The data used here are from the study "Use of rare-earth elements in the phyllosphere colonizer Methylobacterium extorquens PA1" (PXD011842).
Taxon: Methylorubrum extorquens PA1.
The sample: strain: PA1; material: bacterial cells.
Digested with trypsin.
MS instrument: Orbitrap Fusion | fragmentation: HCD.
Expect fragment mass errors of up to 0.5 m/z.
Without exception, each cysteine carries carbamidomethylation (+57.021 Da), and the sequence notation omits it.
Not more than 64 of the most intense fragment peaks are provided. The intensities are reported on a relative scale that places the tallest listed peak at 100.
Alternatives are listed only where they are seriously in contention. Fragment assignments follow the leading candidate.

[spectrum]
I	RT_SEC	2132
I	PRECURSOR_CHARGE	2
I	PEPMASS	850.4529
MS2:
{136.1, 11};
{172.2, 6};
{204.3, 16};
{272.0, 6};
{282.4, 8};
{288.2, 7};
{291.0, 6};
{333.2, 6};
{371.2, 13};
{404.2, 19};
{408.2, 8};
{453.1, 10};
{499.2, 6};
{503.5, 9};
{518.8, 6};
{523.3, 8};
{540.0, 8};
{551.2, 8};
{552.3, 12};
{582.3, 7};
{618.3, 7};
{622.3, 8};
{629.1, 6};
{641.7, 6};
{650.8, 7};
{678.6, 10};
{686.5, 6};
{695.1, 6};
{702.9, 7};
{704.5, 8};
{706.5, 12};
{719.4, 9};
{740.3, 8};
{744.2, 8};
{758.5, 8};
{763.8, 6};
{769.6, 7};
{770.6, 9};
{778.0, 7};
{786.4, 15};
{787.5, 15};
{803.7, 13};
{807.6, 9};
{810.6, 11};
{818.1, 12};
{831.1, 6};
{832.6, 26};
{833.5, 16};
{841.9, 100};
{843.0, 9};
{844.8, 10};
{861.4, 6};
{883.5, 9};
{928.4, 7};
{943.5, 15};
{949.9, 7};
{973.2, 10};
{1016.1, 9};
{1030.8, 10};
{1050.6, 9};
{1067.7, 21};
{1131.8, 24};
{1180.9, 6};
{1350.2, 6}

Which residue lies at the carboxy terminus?
Lysine, i.e. K.

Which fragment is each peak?
| m/z | ion |
|---|---|
| 204.3 | y2 |
| 282.4 | b3-NH3 |
| 333.2 | y3 |
| 404.2 | y4 |
| 503.5 | y5 |
| 552.3 | b6-NH3 |
| 786.4 | y16++ |
| 841.9 | precursor-H2O++ |
| 1030.8 | y10 |
| 1067.7 | b11-NH3 |
| 1131.8 | y11 |
| 1180.9 | b12-NH3 |

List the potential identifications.
QGIGNVTGNDKLVAEGK (99%)

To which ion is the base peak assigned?
The ion at m/z 841.9 is precursor-H2O++, corresponding to the whole peptide after loss of water.

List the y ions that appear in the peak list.
y2, y3, y4, y5, y10, y11 and y16.